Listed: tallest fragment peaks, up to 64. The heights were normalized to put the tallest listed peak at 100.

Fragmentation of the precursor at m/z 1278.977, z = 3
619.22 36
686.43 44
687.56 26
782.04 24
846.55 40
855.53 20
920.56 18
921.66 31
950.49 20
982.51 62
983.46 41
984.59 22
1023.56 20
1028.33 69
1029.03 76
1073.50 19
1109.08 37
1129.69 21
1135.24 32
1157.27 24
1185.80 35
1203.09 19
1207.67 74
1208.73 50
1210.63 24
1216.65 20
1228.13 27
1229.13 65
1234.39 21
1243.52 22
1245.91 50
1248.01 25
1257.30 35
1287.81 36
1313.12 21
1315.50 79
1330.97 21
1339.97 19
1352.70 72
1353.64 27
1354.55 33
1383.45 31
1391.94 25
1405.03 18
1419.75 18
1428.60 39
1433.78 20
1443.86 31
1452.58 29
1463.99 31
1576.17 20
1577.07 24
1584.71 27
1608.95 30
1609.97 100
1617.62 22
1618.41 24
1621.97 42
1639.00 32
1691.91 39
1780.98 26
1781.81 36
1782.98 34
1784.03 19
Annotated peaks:
* 619.22 = y5
* 686.43 = b5
* 782.04 = y13^2+
* 982.51 = b9
* 983.46 = b9 M+1
* 1023.56 = y8 or b19^2+
* 1028.33 = y19^2+
* 1073.50 = b20^2+
* 1185.80 = b23^2+
* 1207.67 = b11
* 1208.73 = b11 M+1
* 1352.70 = y11
* 1353.64 = y11 M+1
* 1608.95 = b30^2+
* 1780.98 = b16
First choice: [TMT6plex]-GSIAQPAGAPQPQSTC[Carbamidomethyl]PPAVAGPLPTMYQIPEM[Oxidation]AR (good)
Chemical formula: C164[13C]4H269N44[15N]O51S3; Matched intensity: 29%; Source protein: Neurogenic locus notch homolog protein 2 (NOTCH2, Q04721); Residues: 2313-2347; Protein's organism: Homo sapiens; Residues the ladder does not order: G1-Q5, P6-A9, P10-Q11, P12-C16, P17-V20, A21-G22, P25-I30, P31-R35

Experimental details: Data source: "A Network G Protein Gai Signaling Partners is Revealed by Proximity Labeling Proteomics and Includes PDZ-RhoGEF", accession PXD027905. Organism of origin: Homo sapiens. The digestion used trypsin. How were the spectra acquired? On Orbitrap Fusion, using CID. The fragment scans are low resolution (about ±0.5 m/z).